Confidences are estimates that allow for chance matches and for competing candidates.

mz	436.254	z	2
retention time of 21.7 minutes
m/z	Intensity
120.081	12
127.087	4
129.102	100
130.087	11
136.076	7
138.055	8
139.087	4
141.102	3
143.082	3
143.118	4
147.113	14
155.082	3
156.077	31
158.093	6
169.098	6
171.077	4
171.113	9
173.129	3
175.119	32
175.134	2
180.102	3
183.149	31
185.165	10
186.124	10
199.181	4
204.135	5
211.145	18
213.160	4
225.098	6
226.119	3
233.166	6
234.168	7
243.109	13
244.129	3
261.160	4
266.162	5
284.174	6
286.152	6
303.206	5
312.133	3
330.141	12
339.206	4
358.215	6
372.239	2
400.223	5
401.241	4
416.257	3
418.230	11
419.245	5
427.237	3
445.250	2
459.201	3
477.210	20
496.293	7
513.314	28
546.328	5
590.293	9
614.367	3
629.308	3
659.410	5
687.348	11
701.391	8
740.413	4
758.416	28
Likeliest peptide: IGSTPIQR (prob. 99%)
Modifications: none; Chemical formula: C37H66N12O12; Theoretical neutral mass: 870.4923 Da; Intensity explained: 22%; Bonds covered: 5 of 7; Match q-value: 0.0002; Protein match: Restriction endonuclease (PMI3141, B4F0V4); Position in protein: 720-727; Organism: Proteus mirabilis; Neutral mass: 870.493 Da; Residues whose order the peaks leave open: P5-Q7
Annotation: {"y_1": 175.119, "y_7": 758.416, "y_4": 513.314, "b_2": 171.113, "y_6": 701.391, "y_4-17": 496.293, "y_2-17": 286.152, "y_1-17": 158.093, "a_2": 143.118, "y_5": 614.367}

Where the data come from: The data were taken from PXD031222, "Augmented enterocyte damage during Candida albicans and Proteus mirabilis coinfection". Organisms in this study: Candida albicans and Proteus mirabilis HI4320. Sample details: strain: HI4320; medium: KBM cell culture medium; treatment: none (unconditioned medium); time: 5 h. Protease: trypsin. Data acquired on Q Exactive HF.